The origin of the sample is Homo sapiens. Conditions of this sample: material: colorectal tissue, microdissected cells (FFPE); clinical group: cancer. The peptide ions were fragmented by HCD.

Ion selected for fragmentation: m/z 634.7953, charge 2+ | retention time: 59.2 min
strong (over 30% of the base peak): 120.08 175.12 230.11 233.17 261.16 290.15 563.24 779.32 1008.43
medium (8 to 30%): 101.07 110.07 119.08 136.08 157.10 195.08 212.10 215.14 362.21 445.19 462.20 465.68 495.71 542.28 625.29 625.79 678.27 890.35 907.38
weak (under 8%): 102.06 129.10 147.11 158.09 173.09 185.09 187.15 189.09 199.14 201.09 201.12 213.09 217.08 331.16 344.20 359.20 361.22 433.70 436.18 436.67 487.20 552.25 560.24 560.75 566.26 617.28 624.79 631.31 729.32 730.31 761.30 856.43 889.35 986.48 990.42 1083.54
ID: FLTQTDTGDDR [0.99]
Chemical formula: C52H81N15O22
Intensity explained: 78%
Measured neutral mass: 1267.576 Da
Order not shown by the fragments: F1-L2, G8-D9
Assignments:
| m/z | ion |
|---|---|
| 233.17 | a2+ |
| 120.08 | Imm-F |
| 779.32 | y7+ |
| 1008.43 | y9+ |
| 290.15 | y2+ |
| 261.16 | b2+ |
| 563.24 | y5+ |
| 175.12 | y1+ |
| 230.11 | internal TQ |
| 678.27 | y6+ |
| 907.38 | y8+ |
| 495.71 | y9-H2O++ |
| 890.35 | y8-NH3+ |
| 462.20 | y4+ |
| 101.07 | Imm-Q |
| 362.21 | b3+ |
| 212.10 | internal TQ-H2O |
| 445.19 | y8-H2O++ |
| 625.79 | prec-H2O++ |
| 215.14 | internal LT |
| 990.42 | y9-H2O+ |
| 552.25 | y10-H2O++ |
| 344.20 | b3-H2O+ |
| 761.30 | y7-H2O+ |
| 187.15 | internal LT-CO |
| 217.08 | internal TD |
| 158.09 | y1-NH3+ |
| 331.16 | internal TQT |
| 189.09 | internal TD-CO |